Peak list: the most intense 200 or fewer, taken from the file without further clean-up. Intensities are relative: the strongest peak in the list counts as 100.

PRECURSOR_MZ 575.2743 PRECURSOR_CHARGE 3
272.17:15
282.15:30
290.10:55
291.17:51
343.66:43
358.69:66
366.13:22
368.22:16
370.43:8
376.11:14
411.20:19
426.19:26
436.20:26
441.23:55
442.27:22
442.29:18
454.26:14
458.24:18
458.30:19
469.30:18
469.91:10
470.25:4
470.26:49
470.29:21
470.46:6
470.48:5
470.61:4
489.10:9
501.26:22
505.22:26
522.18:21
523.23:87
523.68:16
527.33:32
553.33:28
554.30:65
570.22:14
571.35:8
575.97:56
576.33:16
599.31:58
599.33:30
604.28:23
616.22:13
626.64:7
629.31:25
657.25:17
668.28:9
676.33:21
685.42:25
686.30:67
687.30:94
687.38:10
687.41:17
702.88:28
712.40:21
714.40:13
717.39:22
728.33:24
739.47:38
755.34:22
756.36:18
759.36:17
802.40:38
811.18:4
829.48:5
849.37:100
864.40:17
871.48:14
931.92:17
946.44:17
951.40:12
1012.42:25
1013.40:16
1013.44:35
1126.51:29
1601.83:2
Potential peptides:
- GLEWIIYYYSDSSK	good
PTMs: none; Molecular formula: C82H114N16O25; Precursor mass error: -7.6 ppm; Bond coverage: 6 of 13; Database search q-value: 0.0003
Peak annotations:
y(4)	436.20
y(5) +S	523.23
y(6) +Y	686.30
y(6)++	343.66
y(7) +Y	849.37
y(8) +Y	1012.42
b(5)	599.31
b(6) +I	712.40
y(5)-H2O	505.22
b(3)-H2O	282.15

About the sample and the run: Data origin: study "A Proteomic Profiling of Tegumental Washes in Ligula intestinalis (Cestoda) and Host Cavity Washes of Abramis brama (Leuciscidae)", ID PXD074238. The study characterises the host–parasite interface between Ligula intestinalis plerocercoids and their fish host, the common bream. Proteomes of tegumental washes from the parasite surface and of body cavity washes from infected and uninfected bream were compared, with each sample run in duplicate. Sample details: extract: PBS wash with protease inhibitors. Protease used: trypsin. The instrument was timsTOF Pro.